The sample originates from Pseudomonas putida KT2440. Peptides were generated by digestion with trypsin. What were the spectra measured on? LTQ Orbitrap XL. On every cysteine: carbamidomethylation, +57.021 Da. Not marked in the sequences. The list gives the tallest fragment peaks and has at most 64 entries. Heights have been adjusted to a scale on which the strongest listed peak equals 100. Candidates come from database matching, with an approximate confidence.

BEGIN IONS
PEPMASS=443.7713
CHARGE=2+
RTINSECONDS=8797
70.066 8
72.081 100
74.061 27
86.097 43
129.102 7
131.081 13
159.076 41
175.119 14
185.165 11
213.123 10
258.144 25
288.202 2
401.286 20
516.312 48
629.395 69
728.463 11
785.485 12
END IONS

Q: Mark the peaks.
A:
175.119,y1+
288.202,y2+
401.286,y3+
516.312,y4+
629.395,y5+
728.463,y6+
785.485,y7+
159.076,b2+
258.144,b3+
74.061,a1+
131.081,a2+
72.081,V immonium
86.097,L/I immonium

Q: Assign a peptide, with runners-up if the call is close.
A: TGVIDILR 0.99

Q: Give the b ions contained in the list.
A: b2 and b3.

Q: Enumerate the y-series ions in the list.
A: y1, y2, y3, y4, y5, y6 and y7.